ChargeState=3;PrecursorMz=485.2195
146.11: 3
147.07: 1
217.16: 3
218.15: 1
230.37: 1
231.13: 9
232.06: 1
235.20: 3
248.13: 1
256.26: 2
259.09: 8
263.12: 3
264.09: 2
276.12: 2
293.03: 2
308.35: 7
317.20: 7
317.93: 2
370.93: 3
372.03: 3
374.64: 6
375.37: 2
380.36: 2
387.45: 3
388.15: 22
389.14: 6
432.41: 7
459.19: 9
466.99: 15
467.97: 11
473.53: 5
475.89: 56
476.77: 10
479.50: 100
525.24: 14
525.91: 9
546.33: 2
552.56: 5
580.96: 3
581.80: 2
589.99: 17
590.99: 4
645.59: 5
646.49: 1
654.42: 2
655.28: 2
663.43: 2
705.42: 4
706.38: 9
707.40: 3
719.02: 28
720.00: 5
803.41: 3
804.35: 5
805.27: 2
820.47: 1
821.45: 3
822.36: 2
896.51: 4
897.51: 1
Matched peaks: 317.20 = y(5)++, 374.64 = y(6)++, 432.41 = y(7)++, 525.24 = y(9)++, 589.99 = y(10)++, 663.43 = y(11)++, 706.38 = b(6), 821.45 = b(7), 259.09 = b(2)-NH3, 388.15 = b(3)-NH3, 803.41 = b(7)-H2O, 804.35 = b(7)-NH3, 466.99 = y(8)-H2O++ or b(8)-H2O++, 475.89 = y(8)++ or b(8)++, 479.50 = prec-H2O+++, 389.14 = b(3)-NH3 isotope, 707.40 = b(6) isotope, 805.27 = b(7)-NH3 isotope
Call: QFEVSDDEKNDK [confident]
Mods: none | Formula: C60H92N16O26 | Mass error: -0.1 ppm | Matched intensity: 63% | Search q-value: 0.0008 | Protein match: Transcription regulatory protein SNF2 (SNF2, P22082) | Measured neutral mass: 1452.637 Da

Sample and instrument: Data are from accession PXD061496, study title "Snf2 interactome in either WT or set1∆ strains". The sample analysed here came from Saccharomyces cerevisiae. Recorded for this sample: material: Snf2-GFP affinity purification; extract: GFP nanobody pull-down, in-gel trypsin digest. The proteins underwent trypsin digestion. MS/MS acquired on Orbitrap Fusion. MS2 resolution: low (0.5 m/z tolerance).